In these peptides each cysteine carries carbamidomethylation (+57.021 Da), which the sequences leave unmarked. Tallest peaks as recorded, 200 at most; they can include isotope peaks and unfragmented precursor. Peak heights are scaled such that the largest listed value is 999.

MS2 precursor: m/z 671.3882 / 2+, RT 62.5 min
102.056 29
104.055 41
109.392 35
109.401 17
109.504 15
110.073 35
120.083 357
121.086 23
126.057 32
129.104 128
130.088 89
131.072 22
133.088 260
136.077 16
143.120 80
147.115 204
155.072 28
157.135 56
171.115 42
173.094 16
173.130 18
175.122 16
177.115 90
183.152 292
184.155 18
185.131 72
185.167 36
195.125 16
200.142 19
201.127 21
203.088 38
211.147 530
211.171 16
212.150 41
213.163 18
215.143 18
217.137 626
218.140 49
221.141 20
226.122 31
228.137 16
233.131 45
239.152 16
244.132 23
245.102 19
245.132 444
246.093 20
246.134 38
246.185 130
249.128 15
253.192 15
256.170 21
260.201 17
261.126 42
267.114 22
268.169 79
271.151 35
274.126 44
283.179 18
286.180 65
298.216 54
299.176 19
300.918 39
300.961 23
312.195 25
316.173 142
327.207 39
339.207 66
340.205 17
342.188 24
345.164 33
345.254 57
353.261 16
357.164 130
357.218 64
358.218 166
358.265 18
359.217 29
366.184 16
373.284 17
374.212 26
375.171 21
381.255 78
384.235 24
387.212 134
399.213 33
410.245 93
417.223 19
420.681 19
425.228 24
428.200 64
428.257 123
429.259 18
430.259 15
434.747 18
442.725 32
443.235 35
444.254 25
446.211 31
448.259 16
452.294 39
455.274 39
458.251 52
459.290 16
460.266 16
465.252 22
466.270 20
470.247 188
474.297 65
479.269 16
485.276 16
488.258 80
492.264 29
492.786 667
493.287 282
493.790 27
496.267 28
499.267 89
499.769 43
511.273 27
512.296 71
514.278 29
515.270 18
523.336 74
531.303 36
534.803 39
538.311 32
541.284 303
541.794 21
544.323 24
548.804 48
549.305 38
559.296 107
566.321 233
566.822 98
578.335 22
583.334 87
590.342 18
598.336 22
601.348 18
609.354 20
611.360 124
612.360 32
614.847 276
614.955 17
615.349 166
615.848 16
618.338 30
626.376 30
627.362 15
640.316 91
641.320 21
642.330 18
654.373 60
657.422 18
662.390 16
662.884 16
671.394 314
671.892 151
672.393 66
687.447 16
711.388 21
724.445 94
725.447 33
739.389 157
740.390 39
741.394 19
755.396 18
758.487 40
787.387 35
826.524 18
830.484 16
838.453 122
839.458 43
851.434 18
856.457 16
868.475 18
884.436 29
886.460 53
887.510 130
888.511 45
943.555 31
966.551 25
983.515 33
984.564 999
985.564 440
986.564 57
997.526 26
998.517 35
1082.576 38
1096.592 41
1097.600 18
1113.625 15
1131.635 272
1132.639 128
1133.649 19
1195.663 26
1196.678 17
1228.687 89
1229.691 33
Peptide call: IPFPYLHEVVK
Est. probability: 99%
Also possible: none
PTMs: none | Elemental formula: C67H100N14O15 | Monoisotopic mass: 1340.7493 Da | Mass error: +9.4 ppm | Explained intensity: 65% | Cleavage: one end was not made by the enzyme
Peaks accounted for:
Imm-E 102.056
Imm-H 110.073
Imm-F 120.083
Imm-F 13C 121.086
y1-H2O 129.104
y1-NH3 130.088
Imm-Y 136.077
y1 147.115
a2 183.152
a2 13C 184.155
b2 211.147
b2 13C 212.150
int. PF-CO 217.137
int. PF-CO 13C 218.140
int. PY-CO 233.131
int. PF 245.132
int. PF 13C 246.134
y2 246.185
int. PY 261.126
int. HE 267.114
b3-H2O 340.205
int. PFP 342.188
y3 345.254
b3 358.218
b3 13C 359.217
int. HEV 366.184
int. PYL 374.212
b7²⁺ 434.747
y7²⁺ 444.254
b4 455.274
int. HEVV 465.252
y4 474.297
int. LHEV 479.269
y8²⁺ 492.786
y8²⁺ 13C 493.287
y8²⁺ 13C2 493.790
b8²⁺ 499.267
b8²⁺ 13C 499.769
int. PYLH 511.273
b9²⁺ 548.804
b9²⁺ 13C 549.305
y9²⁺ 566.321
y9²⁺ 13C 566.822
a5 590.342
b10²⁺ 598.336
y5 611.360
y5 13C 612.360
y10²⁺ 614.847
y10²⁺ 13C 615.349
y10²⁺ 13C2 615.848
b5 618.338
int. PYLHE 640.316
int. PYLHE 13C 641.320
precursor-H2O²⁺ 662.390
precursor-NH3²⁺ 662.884
precursor²⁺ 671.394
precursor²⁺ 13C 671.892
precursor²⁺ 13C2 672.393
y6 724.445
y6 13C 725.447
int. PYLHEV 739.389
int. PYLHEV 13C 740.390
int. PYLHEV 13C2 741.394
int. PFPYLH 755.396
b7 868.475
y7 887.510
y7 13C 888.511
y8-H2O 966.551
y8 984.564
y8 13C 985.564
y8 13C2 986.564
b8 997.526
b9 1096.592
b9 13C 1097.600
y9-H2O 1113.625
y9 1131.635
y9 13C 1132.639
y9 13C2 1133.649
b10 1195.663
y10 1228.687
y10 13C 1229.691

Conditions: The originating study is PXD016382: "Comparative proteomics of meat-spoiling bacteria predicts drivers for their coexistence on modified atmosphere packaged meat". Recorded for this sample: material: bacterial cells; medium: meat simulation medium; time: exponential growth phase. Proteins were cut into peptides with trypsin. Peptides were fragmented with HCD and the spectra were recorded on Q Exactive HF-X.